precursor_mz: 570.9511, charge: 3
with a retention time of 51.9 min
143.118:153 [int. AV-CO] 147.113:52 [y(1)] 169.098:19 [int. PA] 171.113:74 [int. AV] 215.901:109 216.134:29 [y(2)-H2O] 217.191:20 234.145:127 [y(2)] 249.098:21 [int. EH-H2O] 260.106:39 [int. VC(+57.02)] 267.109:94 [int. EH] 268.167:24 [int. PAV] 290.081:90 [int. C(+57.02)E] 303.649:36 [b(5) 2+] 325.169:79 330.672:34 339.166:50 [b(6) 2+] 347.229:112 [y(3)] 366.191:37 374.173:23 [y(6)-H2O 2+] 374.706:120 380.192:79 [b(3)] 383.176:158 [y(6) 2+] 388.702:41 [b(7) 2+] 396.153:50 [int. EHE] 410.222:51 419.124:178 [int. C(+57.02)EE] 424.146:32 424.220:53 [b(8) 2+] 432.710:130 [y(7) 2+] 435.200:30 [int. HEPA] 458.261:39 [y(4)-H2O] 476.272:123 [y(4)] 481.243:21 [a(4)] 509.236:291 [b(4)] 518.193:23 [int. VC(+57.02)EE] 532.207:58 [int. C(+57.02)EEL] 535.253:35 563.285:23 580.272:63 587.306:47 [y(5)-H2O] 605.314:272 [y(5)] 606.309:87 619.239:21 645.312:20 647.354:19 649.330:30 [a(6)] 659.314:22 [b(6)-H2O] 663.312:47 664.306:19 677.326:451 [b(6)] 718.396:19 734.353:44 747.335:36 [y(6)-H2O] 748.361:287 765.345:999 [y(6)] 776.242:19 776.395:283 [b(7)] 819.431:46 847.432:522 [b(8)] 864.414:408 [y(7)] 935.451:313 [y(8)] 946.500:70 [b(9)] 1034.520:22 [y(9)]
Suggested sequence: LEHEPAVAVC(+57.02)EELSK, near certain
PTMs: carbamidomethylation on C10
Formula: C73H119N19O26S
Calculated mass: 1709.8294 Da
Bonds covered: 12 of 14
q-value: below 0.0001

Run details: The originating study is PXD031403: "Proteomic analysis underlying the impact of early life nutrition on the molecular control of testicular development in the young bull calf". Organism of origin: Bos taurus. Conditions of this sample: material: testes parenchyma. Peptides were generated by digestion with trypsin. MS/MS on Q Exactive, fragmentation by HCD.